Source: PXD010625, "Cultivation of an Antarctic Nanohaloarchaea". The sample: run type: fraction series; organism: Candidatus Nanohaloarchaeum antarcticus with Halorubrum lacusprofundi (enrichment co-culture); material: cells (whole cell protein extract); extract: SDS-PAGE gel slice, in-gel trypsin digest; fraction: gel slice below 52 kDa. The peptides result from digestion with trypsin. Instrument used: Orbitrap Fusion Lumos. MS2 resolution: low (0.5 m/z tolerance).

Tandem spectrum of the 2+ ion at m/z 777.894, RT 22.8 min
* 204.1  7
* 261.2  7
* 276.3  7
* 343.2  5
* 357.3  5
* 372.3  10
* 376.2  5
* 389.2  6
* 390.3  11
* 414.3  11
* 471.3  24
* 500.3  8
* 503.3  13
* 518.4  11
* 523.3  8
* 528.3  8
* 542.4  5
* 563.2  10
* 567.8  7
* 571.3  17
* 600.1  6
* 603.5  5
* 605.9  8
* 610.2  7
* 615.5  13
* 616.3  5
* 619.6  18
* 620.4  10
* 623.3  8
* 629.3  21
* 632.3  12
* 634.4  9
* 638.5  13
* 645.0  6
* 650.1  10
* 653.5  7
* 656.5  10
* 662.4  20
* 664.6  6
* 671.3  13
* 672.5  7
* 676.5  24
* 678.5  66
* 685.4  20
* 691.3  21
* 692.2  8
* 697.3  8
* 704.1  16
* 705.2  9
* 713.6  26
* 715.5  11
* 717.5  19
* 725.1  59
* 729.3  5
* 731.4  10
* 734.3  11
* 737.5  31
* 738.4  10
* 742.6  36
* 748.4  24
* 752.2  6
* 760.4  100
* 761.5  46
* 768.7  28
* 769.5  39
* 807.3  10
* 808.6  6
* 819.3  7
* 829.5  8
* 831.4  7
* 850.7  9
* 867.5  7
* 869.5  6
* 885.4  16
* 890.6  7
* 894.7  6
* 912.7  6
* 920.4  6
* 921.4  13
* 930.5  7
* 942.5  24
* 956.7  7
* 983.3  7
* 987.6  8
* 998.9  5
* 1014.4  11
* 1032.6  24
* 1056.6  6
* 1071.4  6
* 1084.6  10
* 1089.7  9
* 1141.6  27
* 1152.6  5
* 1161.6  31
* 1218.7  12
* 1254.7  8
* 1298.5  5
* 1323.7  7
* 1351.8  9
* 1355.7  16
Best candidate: AKH(+57.02)EFHNYGPLGK
Match probability: 70%
Labelled peaks: y2 +GK 204.1, y4 +PL 414.3, y5 +G 471.3, y6 +Y 634.4, y7 +N 748.4, y8 +H 885.4, y9 +F 1032.6, y10 +E 1161.6, y11 +H(+57.02) 1355.7, y11++ 678.5, y12++ +K 742.6, b4 523.3, b6 +FH 807.3, b7 +N 921.4, b8 +Y 1084.6, b9 +G 1141.6, b9++ 571.3, b11 +PL 1351.8, b11++ 676.5, y8-H2O 867.5, b3-H2O 376.2, a8 1056.6, a11 1323.7